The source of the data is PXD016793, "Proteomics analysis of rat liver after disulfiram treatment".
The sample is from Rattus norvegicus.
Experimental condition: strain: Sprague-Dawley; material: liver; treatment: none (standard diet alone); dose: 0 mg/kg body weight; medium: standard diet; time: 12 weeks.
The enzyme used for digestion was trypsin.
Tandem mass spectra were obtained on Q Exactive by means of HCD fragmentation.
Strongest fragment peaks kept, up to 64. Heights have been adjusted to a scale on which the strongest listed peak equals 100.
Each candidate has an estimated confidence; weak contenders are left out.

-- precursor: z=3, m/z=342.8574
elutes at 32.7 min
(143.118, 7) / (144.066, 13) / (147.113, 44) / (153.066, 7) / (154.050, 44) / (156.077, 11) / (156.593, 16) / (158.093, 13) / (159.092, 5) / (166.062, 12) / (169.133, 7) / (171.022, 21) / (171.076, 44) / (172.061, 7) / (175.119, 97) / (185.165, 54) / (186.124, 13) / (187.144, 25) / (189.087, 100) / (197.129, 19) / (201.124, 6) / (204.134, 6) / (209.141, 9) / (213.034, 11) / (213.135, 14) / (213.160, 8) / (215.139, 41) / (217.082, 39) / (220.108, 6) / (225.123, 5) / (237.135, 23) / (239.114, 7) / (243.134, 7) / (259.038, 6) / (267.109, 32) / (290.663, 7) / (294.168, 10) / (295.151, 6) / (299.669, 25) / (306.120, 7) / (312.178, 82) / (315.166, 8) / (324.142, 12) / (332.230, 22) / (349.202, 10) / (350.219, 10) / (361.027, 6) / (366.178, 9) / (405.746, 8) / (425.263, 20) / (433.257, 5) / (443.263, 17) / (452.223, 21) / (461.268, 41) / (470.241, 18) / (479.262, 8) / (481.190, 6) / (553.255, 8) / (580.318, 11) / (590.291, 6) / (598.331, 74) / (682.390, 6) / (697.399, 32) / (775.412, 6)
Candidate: SEIVHEGKK
Assignment confidence: confident, 98%
Runners-up: none close
Monoisotopic mass: 1025.5506 Da
Protein's organism: Rattus norvegicus
Residues the ladder does not order: S1-E2, G7-K8
What each peak is:
(143.118, 7) <n/a> / (144.066, 13) <n/a> / (147.113, 44) <y1> / (153.066, 7) <n/a> / (154.050, 44) <n/a> / (156.077, 11) <n/a> / (156.593, 16) <n/a> / (158.093, 13) <n/a> / (159.092, 5) <n/a> / (166.062, 12) <n/a> / (169.133, 7) <n/a> / (171.022, 21) <n/a> / (171.076, 44) <n/a> / (172.061, 7) <n/a> / (175.119, 97) <n/a> / (185.165, 54) <n/a> / (186.124, 13) <n/a> / (187.144, 25) <n/a> / (189.087, 100) <a2> / (197.129, 19) <n/a> / (201.124, 6) <n/a> / (204.134, 6) <n/a> / (209.141, 9) <n/a> / (213.034, 11) <n/a> / (213.135, 14) <n/a> / (213.160, 8) <n/a> / (215.139, 41) <n/a> / (217.082, 39) <b2> / (220.108, 6) <n/a> / (225.123, 5) <n/a> / (237.135, 23) <n/a> / (239.114, 7) <n/a> / (243.134, 7) <n/a> / (259.038, 6) <n/a> / (267.109, 32) <n/a> / (290.663, 7) <y5-H2O^2+> / (294.168, 10) <n/a> / (295.151, 6) <n/a> / (299.669, 25) <y5^2+> / (306.120, 7) <n/a> / (312.178, 82) <n/a> / (315.166, 8) <EGK internal> / (324.142, 12) <n/a> / (332.230, 22) <y3> / (349.202, 10) <y6^2+> / (350.219, 10) <IVH internal> / (361.027, 6) <n/a> / (366.178, 9) <VHE internal> / (405.746, 8) <y7^2+> / (425.263, 20) <n/a> / (433.257, 5) <n/a> / (443.263, 17) <y4-H2O> / (452.223, 21) <HEGK internal> / (461.268, 41) <y4> / (470.241, 18) <n/a> / (479.262, 8) <EIVH internal> / (481.190, 6) <n/a> / (553.255, 8) <n/a> / (580.318, 11) <y5-H2O> / (590.291, 6) <n/a> / (598.331, 74) <y5> / (682.390, 6) <n/a> / (697.399, 32) <y6> / (775.412, 6) <n/a>